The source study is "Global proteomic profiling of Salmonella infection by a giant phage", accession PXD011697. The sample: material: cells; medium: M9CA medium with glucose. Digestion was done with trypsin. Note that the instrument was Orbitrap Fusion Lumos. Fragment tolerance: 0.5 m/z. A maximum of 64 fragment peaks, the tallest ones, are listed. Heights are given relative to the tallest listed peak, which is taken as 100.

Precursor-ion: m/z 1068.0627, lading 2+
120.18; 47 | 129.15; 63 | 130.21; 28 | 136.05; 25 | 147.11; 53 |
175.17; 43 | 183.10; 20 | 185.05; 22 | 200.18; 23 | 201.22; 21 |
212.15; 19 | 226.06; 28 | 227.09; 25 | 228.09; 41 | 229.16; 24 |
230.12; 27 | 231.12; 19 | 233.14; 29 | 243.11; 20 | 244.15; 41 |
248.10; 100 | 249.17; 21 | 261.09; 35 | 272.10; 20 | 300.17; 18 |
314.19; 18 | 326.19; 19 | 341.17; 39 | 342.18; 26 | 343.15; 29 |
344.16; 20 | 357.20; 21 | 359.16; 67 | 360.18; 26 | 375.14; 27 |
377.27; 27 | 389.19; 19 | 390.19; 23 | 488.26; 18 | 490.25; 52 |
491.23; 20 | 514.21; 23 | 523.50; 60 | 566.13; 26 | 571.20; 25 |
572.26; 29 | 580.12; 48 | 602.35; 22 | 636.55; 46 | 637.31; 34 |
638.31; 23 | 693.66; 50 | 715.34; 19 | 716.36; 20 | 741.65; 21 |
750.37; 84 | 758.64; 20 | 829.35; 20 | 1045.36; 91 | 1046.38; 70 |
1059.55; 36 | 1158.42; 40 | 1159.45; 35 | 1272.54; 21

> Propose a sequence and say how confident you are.
RGEMQLNTDIINLFLETK
Estimated probability: 99%
Not ruled out: none in contention

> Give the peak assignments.
y1 147.11 | y2 248.10 | y3 377.27 | y4 490.25 | y5 637.31 | y6 750.37 | b3 343.15 | b5 602.35 | b6 715.34 | b7 829.35 | b9 1045.36 | b10 1158.42 | b11++ 636.55 | y2-H2O 230.12 | y3-H2O 359.16 | b3-NH3 326.19 | a1 or y1-H2O 129.15 | precursor-H2O++ 1059.55 | imm. F 120.18 | y4 iso1 491.23 | b9 iso1 1046.38 | b10 iso1 1159.45

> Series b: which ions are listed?
b3, b5, b6, b7, b9, b10 and b11.